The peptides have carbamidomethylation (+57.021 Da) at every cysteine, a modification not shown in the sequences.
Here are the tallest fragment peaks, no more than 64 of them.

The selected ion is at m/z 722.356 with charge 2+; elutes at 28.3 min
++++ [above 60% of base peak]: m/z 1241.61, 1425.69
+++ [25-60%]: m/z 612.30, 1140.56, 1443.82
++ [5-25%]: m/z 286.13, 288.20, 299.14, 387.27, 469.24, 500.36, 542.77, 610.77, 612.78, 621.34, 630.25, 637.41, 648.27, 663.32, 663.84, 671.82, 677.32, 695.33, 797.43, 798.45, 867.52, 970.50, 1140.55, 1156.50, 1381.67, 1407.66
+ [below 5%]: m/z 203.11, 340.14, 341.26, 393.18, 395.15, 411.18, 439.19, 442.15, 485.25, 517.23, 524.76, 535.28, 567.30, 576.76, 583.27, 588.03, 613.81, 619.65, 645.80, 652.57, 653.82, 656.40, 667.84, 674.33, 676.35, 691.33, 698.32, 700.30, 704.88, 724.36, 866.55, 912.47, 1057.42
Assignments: y2 288.20, y3 387.27, y4 500.36, y5 637.41, y6 797.43, y7 912.47, y8 2+ 485.25, y10 1140.56, y11 1241.61, y12 2+ 671.82, b10 1057.42, b11 1156.50, y11-H2O 2+ 612.30, y11-NH3 2+ 612.78, y12-NH3 2+ 663.32, b3-H2O 286.13, b7-NH3 630.25, internal CHL 411.18
Possible sequences:
#1 TTTGNGDCHLVLR - 99%
PTMs: only the fixed ones | Calculated mass: 1442.6936 Da | Share of listed intensity explained: 41% | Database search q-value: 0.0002 | From protein: Phospho-2-dehydro-3-deoxyheptonate aldolase (CCNA_01463, A0A0H3C6M7) | Position in protein: 233-245 | Organism: Caulobacter vibrioides | Measured neutral mass: 1442.697 Da | Stretches of unproven order: G4-N5, L12-R13

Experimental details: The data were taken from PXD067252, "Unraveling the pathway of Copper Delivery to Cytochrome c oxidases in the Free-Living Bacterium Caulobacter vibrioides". Sample source (organism): Caulobacter vibrioides NA1000. Conditions of this sample: strain: NA1000; material: whole cells. The proteins had been digested by trypsin. Mass spectrometer used: timsTOF Pro.